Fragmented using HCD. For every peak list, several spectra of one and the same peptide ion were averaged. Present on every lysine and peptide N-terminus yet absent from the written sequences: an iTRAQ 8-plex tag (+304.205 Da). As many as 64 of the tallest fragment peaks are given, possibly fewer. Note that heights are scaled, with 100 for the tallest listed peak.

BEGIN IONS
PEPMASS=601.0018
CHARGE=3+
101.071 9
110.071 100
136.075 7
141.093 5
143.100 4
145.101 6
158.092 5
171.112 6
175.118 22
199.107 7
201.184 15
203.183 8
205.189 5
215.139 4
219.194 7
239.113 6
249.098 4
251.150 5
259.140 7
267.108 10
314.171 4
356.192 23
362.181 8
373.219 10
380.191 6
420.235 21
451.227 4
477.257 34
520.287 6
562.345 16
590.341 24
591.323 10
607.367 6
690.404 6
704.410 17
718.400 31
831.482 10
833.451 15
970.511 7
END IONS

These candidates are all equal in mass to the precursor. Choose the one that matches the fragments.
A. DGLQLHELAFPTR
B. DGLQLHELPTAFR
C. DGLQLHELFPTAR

A

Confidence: very strong
Interpreted peaks:
  175.118 y1+
  373.219 y3+
  520.287 y4+
  591.323 y5+
  704.410 y6+
  833.451 y7+
  970.511 y8+
  420.235 b1+
  477.257 b2+
  590.341 b3+
  718.400 b4+
  831.482 b5+
  158.092 y1-NH3+
  259.140 y2-NH3+
  356.192 y3-NH3+
  562.345 a3+
  690.404 a4+
  171.112 internal GL
  199.107 internal PT
  239.113 internal HE-CO
  249.098 internal HE-H2O
  251.150 internal LH
  267.108 internal HE
  314.171 internal ELA
  362.181 internal LHE-H2O
  380.191 internal LHE
  451.227 internal HELA
  101.071 Imm-Q
  110.071 Imm-H